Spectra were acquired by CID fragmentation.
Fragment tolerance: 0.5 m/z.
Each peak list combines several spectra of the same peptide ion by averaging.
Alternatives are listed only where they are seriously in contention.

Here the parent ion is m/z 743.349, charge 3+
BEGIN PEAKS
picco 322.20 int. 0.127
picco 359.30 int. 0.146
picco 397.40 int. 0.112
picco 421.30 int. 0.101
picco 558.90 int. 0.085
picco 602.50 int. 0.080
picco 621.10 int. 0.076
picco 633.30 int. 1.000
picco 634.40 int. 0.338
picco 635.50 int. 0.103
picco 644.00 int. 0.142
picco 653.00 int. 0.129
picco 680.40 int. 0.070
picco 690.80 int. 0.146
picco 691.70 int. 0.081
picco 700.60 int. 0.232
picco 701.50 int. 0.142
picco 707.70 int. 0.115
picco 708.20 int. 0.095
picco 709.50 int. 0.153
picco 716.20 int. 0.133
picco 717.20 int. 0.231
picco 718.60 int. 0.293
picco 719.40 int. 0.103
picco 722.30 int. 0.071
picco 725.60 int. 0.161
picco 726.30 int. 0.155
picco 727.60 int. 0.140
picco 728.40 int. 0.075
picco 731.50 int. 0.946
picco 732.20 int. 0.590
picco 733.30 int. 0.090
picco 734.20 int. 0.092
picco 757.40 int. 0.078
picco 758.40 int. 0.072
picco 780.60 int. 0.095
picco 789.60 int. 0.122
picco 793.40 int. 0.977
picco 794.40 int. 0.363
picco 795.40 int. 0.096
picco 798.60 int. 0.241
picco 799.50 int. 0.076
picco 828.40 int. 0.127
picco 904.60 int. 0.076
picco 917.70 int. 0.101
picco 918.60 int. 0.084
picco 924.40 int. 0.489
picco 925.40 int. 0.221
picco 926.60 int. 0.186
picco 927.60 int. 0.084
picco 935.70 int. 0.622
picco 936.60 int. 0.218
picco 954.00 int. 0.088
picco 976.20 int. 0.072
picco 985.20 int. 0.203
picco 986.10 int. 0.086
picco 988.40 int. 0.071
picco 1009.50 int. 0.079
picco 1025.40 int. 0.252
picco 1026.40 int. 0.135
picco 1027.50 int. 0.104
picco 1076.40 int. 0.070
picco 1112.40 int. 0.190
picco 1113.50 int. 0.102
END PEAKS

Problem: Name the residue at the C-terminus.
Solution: R, arginine.

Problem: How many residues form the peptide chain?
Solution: 19 residues.

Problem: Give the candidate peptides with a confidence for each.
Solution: {"MKVPSTIAC(cam)QSTMC(cam)PDVFR": 0.99}

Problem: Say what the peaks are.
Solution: y(5) (633.30), y(6) (793.40), y(16)++ (935.70), y(7) (924.40), y(6) iso1 (794.40), y(5) iso1 (634.40), b(13)++ (718.60), y(8) (1025.40), b(14)++ (798.60), y(7) iso1 (925.40), y(17)++ (985.20), y(9) (1112.40), b(13)-H2O++ (709.50), b(3) (359.30), y(8) iso1 (1026.40), b(12)++ (653.00), y(2) (322.20), b(8) (828.40), y(6)++ (397.40), y(9) iso1 (1113.50), y(3) (421.30), b(17)++ (954.00), b(10)++ (558.90), b(11)++ (602.50), b(7) (757.40), y(10)++ (621.10), b(16)++ (904.60), b(9) (988.40)

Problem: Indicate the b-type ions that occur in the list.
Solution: b3, b7, b8, b9, b10, b11, b12, b13, b14, b16 and b17.